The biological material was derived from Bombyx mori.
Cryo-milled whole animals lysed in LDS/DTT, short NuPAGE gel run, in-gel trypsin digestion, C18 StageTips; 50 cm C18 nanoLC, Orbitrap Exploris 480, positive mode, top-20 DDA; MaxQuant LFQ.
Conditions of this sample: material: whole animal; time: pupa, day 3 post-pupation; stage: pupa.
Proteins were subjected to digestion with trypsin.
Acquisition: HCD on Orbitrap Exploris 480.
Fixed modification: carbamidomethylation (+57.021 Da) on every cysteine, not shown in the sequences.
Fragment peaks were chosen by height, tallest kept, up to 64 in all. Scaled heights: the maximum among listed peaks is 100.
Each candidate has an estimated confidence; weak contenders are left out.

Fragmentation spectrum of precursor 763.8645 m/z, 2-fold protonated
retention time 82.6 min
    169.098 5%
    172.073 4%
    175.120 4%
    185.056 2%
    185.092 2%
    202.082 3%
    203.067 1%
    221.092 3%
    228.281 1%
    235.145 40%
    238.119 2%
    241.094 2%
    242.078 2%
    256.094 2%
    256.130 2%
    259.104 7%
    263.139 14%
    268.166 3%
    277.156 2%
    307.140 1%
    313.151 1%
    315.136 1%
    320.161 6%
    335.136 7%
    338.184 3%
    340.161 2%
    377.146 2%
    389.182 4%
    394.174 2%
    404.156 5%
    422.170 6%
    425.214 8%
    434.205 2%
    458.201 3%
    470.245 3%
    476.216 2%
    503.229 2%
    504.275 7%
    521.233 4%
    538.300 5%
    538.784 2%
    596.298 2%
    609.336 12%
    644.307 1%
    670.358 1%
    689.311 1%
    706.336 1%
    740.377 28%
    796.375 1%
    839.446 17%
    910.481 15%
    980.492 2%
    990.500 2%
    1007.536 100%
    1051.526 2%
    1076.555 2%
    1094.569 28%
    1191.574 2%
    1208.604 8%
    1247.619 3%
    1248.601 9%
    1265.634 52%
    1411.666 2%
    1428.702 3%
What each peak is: [(796.375, "y6"), (980.492, "y8"), (1051.526, "y9"), (203.067, "b2"), (185.056, "b2-H2O"), (256.094, "b3-H2O")]
Plausible peptides:
#1 DSATTAAIYDELEK (90%)
Molecular formula: C65H103N15O27
Precursor mass error: -0.2 ppm
Share of listed intensity explained: 2%
Bond coverage: 4 of 13
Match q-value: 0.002
Protein: MICOS complex subunit MIC13 (A0A8R2QXZ4)
Residues: 26-39
Stretches of unproven order: D1-S2, A3-T5, A7-I8, Y9-K14
Probable co-eluting peptide: VYGNSPAVMALSYR (2+), giving y1 175.120, b2 263.139, b3 320.161, y2 338.184, y3 425.214, b4 434.205, b5 521.233, y4 538.300, y5 609.336, y6 740.377, y7 839.446, y8 910.481, y9 1007.536, y10 1094.569, y11 1208.604, y12 1265.634, y13 1428.702